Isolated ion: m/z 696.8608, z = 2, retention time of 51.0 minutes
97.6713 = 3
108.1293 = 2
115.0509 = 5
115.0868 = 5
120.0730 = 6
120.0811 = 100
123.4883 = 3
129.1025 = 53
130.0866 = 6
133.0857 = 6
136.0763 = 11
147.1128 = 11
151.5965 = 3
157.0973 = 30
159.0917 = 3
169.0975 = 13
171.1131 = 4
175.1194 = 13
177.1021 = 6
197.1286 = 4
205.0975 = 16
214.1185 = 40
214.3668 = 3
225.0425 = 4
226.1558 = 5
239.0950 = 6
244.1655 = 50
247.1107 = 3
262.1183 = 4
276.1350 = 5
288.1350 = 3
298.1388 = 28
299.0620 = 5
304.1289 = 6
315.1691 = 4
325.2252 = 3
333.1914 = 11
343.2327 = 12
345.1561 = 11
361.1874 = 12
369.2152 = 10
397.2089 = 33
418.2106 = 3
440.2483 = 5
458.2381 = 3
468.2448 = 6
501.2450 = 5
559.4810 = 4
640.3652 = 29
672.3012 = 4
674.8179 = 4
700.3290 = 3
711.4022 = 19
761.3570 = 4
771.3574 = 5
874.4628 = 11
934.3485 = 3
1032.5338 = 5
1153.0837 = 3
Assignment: [Carbamyl]-LGFGTYAPAEVPK (0.99)
PTMs: carbamylation on the N-terminus; Molecular formula: C65H97N15O19; Theoretical neutral mass: 1391.7085 Da; Backbone bonds with an ion: 10 of 12; Precursor neutral mass: 1391.707 Da; Order taken from the database: P8-E10
Assigned peaks: y1 (147.1128) | y2 (244.1655) | y3 (343.2327) | y6 (640.3652) | y7 (711.4022) | y8 (874.4628) | y10 (1032.5338) | b1 (157.0973) | b2 (214.1185) | b3 (361.1874) | b4 (418.2106) | y1-NH3 (130.0866) | y2-H2O (226.1558) | y3-H2O (325.2252) | b5-H2O (501.2450) | a1 (129.1025) | a3 (333.1914) | int. AP (169.0975) | int. GF-CO (177.1021) | int. VP (197.1286) | int. GF (205.0975) | int. GFG (262.1183) | int. PAE (298.1388) | int. PAEV (397.2089) | imm(F) (120.0811) | imm(Y) (136.0763)

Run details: The sample was prepared from Homo sapiens. Recorded for this sample: material: lung tissue; clinical group: lung squamous cell carcinoma tumor; method: label-free LC-MS/MS, Q Exactive, basic reversed-phase fractionation; fraction: bRPLC fraction 08. Tandem mass spectra were obtained by HCD.